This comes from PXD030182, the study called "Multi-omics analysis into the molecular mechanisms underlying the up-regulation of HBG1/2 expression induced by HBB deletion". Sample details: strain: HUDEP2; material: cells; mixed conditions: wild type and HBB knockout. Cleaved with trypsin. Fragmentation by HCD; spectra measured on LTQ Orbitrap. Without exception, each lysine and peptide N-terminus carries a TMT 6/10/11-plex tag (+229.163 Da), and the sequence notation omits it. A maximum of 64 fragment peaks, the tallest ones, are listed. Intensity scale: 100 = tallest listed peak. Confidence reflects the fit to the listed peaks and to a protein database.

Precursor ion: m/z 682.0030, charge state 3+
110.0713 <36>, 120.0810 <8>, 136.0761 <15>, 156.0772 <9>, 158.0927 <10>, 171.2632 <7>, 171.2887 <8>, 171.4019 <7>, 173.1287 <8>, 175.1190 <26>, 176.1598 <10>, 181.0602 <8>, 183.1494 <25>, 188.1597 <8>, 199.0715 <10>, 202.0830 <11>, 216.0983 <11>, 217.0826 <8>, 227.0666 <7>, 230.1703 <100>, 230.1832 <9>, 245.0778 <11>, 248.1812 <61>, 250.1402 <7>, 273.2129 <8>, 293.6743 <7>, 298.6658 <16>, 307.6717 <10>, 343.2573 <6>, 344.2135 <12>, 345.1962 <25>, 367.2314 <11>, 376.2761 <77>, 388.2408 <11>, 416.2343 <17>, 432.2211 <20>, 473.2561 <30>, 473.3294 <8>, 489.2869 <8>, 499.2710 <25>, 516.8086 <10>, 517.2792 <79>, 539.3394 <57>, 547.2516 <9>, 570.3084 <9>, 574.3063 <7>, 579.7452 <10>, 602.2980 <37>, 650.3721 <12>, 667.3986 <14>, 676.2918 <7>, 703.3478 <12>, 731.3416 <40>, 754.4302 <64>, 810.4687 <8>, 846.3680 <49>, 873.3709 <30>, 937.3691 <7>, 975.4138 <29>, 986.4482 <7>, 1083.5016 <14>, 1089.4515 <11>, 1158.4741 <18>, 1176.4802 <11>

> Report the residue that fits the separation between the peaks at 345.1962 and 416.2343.
The residue mass of alanine (A) is 71.0371, which matches the gap of 71.0381.

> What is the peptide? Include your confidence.
DATPPVSPINM[+15.9949]EDQER
Posterior probability: 99%

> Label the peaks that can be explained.
158.09 is y1-NH3 | 175.12 is y1 | 230.17 is whole tag | 345.20 is b1 | 388.24 is a2 | 416.23 is b2 | 432.22 is y3 | 489.29 is a3 | 499.27 is b3-H2O | 517.28 is b3 | 547.25 is y4 | 676.29 is y5 | 873.37 is y7-CH4SO | 937.37 is y7 | 986.45 is y8-CH4SO | 1083.50 is y9-CH4SO

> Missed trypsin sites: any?
There are none.

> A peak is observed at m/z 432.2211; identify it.
m/z 432.2211 is labelled y3, which refers to the last 3 residues (QER), charge 1+.

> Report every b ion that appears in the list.
b1, b2 and b3.

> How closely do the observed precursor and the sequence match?
The calculated value is m/z 682.0000, and the resulting error is +4.4 ppm.